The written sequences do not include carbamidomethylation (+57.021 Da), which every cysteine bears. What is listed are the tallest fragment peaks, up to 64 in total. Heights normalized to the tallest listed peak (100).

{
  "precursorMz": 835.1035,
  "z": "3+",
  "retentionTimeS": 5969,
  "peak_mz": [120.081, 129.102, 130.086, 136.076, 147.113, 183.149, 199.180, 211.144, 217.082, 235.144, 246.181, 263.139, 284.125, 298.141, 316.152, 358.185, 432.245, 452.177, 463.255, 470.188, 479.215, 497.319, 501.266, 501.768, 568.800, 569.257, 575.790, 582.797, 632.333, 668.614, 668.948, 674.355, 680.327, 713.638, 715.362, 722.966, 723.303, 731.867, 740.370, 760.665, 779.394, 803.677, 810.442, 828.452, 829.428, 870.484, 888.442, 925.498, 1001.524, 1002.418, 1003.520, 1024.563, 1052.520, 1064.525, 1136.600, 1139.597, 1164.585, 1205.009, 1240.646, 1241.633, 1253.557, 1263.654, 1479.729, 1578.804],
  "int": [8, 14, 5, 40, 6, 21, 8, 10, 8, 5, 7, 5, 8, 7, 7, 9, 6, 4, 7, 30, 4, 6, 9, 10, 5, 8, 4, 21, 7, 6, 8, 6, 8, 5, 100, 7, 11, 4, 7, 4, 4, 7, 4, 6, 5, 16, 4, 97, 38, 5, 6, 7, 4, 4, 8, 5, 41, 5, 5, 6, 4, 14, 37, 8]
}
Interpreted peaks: Imm-F 120.08; y1-H2O 129.10; y1-NH3 130.09; Imm-Y 136.08; y1 147.11; int PI-CO 183.15; a2 199.18; int PI 211.14; int TD 217.08; int YV-CO 235.14; y2 246.18; int YV 263.14; int PAD 284.13; int VTD-H2O 298.14; int VTD 316.15; y7++ 358.19; y4 432.25; y9++ 463.26; int PADAD 470.19; int YVTD 479.22; b4 497.32; b8++ 501.27; b8++ iso1 501.77; int PADADV 569.26; b9++ 582.80; b10++ 632.33; y7 715.36; b12++ 740.37; y8-H2O 810.44; y8 828.45; parent-NH3+++ 829.43; b7 870.48; y9 925.50; b8 1001.52; y10 1024.56; a9 1136.60; y11 1139.60; b9 1164.59; y12 1240.65; b10 1263.65; b12 1479.73; b13 1578.80
Interpretation: ILNRPFEMYVTDVPIPADADVK
Conf.: 99%
Modified residues: none | Precursor mass error: +2.3 ppm | Explained intensity: 85% | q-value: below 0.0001 | Precursor neutral mass: 2502.289 Da

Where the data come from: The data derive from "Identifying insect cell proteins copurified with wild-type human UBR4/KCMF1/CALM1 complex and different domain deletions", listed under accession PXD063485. Origin (species): Trichoplusia ni. Conditions of this sample: strain: High Five cells; material: purified recombinant human UBR4/KCMF1/CALM1 complex with copurified insect proteins; extract: HisTrap affinity and size-exclusion purification. Proteins were digested with trypsin. Spectra were acquired by HCD fragmentation; the instrument was Orbitrap Exploris 480.